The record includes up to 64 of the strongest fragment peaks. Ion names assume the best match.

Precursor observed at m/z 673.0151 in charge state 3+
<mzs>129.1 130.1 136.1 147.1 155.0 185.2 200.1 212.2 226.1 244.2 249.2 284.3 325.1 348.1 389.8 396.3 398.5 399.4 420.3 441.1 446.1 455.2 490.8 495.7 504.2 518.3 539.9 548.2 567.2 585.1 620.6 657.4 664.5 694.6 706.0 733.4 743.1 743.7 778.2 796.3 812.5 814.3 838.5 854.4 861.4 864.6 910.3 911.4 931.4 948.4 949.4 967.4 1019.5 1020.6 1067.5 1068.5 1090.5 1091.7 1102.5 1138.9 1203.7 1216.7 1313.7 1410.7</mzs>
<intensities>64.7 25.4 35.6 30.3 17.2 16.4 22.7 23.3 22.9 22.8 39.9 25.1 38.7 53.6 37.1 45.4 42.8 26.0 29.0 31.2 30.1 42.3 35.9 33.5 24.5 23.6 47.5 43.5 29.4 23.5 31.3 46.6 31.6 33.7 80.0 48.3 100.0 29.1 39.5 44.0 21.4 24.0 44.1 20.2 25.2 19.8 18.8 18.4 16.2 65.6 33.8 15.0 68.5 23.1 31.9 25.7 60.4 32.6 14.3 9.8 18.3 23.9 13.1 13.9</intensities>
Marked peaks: {"y1 +K": 147.1, "y3 +SN": 348.1, "y5 +SL": 548.2, "y7 +NA": 733.4, "y8 +Q": 861.4, "y9 +S": 948.4, "y10 +A": 1019.5, "y11 +A": 1090.5, "y12 +I": 1203.7, "y17 2+": 838.5, "b2 +QA": 200.1, "b9": 814.3, "y1-H2O": 129.1, "y2-NH3": 244.2, "y9-NH3": 931.4, "b4-NH3": 325.1, "b7-H2O": 567.2, "b9-H2O": 796.3, "b10-H2O 2+": 455.2, "b11-H2O 2+": 490.8, "y9 isotope": 949.4, "y10 isotope": 1020.6, "y11 isotope": 1091.7}
Interpretation: QAAAAATQTIAASQNASLSNK (99%)
Molecular formula: C82H141N27O32
Theoretical neutral mass: 2016.0236 Da
Bond coverage: 11 of 20
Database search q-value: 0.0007
Precursor neutral mass: 2016.023 Da
Stretches of unproven order: Q1-A2, A5-T9, N15-A16, S17-L18, S19-N20

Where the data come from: Sampled organism(s): Xenopus laevis. Recorded for this sample: material: egg extract; extract: biotinylated H3.3 N-terminal tail peptide pull-down, streptavidin beads. Proteolysis was carried out with trypsin. These are HCD spectra acquired on Orbitrap Fusion. Expect fragment mass errors of up to 0.5 m/z.